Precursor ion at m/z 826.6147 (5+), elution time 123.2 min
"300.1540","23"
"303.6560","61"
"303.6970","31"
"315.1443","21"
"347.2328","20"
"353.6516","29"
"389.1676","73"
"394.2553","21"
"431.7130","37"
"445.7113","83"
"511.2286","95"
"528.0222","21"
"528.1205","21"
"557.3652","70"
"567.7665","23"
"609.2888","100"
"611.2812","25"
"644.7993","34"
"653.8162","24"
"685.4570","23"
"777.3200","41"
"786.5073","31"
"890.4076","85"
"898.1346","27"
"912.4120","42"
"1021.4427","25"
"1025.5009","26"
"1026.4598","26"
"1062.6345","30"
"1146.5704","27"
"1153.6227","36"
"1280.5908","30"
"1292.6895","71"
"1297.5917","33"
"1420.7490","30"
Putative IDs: {"ASGDHTHAIMLTAMSEIEDKVTGLEAGADDYLTKPISLK": 0.90}
Modified residues: none; Chemical formula: C178H290N46O62S2; Theoretical neutral mass: 4128.0395 Da; Explained intensity: 67%; Protein match: Response regulator transcription factor (IGS65_003560, A0AAX1K4X9); Position in protein: 70-108; Observed mass: 4128.037 Da
Annotated peaks: 300.1540 is internal-GLE, 347.2328 is y3, 353.6516 is b7++, 389.1676 is b8++, 445.7113 is b9++, 511.2286 is b10++, 557.3652 is y5, 567.7665 is b11++, 609.2888 is b12-H2O++, 644.7993 is b13-H2O++, 653.8162 is b13++, 685.4570 is y6, 777.3200 is b8, 786.5073 is y7, 890.4076 is b9, 898.1346 is y25+++, 1021.4427 is b10, 1062.6345 is y9, 1292.6895 is y11, 1420.7490 is y13

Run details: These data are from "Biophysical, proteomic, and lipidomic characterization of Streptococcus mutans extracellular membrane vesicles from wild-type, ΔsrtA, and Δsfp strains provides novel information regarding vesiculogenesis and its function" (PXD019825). The sample derives from Streptococcus mutans serotype C. Recorded for this sample: material: cytoplasmic membrane; medium: Terleckyj defined medium; genotype: wild type. enzyme=trypsin. The measurements were made on Q Exactive HF.